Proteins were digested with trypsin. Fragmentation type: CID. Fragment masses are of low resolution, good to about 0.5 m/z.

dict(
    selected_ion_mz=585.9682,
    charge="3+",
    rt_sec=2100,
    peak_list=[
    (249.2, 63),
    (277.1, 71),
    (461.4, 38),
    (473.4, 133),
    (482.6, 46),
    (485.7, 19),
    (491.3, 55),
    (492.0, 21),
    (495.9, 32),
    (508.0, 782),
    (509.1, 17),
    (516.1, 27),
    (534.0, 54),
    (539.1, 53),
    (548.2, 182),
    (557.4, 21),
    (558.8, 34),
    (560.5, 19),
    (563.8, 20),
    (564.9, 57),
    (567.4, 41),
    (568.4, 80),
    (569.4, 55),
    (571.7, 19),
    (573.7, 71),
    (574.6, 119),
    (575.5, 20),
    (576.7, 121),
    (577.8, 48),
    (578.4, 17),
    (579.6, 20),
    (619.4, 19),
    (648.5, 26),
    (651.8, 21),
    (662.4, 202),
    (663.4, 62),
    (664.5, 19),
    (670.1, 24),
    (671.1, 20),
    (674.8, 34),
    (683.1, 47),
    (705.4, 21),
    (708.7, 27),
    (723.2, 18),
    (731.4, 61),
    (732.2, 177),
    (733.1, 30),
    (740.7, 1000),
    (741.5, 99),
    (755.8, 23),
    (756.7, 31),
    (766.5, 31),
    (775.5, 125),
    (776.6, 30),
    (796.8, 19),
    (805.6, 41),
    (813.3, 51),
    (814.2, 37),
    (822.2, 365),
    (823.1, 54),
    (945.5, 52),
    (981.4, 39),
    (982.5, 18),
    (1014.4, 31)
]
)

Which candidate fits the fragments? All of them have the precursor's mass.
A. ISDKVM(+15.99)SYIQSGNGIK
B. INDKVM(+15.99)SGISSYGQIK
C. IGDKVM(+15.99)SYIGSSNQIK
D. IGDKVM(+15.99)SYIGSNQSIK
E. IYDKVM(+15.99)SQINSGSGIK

E, that is, IYDKVM(+15.99)SQINSGSGIK.

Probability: 99%
Assignments: 740.7 (y_14++), 822.2 (y_15++), 662.4 (y_7+), 548.2 (y_6+ or b_9++), 775.5 (y_8+), 277.1 (b_2+), 249.2 (a_2+), 663.4 (y_7+ M+1), 491.3 (b_8++), 683.1 (y_13++), 805.6 (b_15++), 981.4 (b_8+), 461.4 (y_5+), 495.9 (y_10++), 766.5 (b_6+), 776.6 (y_8+ M+1), 648.5 (b_11++), 982.5 (b_8+ M+1)